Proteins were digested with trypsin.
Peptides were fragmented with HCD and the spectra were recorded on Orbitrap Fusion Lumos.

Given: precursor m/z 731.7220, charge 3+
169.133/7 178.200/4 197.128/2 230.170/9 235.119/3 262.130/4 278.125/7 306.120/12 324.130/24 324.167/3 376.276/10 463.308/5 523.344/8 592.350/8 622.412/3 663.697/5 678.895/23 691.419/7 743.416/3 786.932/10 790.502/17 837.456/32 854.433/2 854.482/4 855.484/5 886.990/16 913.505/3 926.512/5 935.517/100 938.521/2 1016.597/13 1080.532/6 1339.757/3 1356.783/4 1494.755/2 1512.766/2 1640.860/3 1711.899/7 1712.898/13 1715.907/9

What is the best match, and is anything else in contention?
1. EGHPVTSEPSRPEPAVFK(+229.16), high

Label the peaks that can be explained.
169.13: internal PV-CO; 197.13: internal PV; 230.17: intact tag; 235.12: internal HP; 306.12: b(3)-H2O+; 324.13: b(3)+; 376.28: y(1)+; 523.34: y(2)+; 622.41: y(3)+; 678.90: y(10)++; 743.42: y(11)++; 786.93: y(12)++; 790.50: y(5)+; 837.46: y(13)++; 886.99: y(14)++; 926.51: y(15)-H2O++; 935.52: y(15)++; 1016.60: y(7)+; 1339.76: y(10)-NH3+; 1356.78: y(10)+

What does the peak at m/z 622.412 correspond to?
At m/z 622.412 the ion is y(3)+, which denotes the last 3 residues (VFK), charge 1+.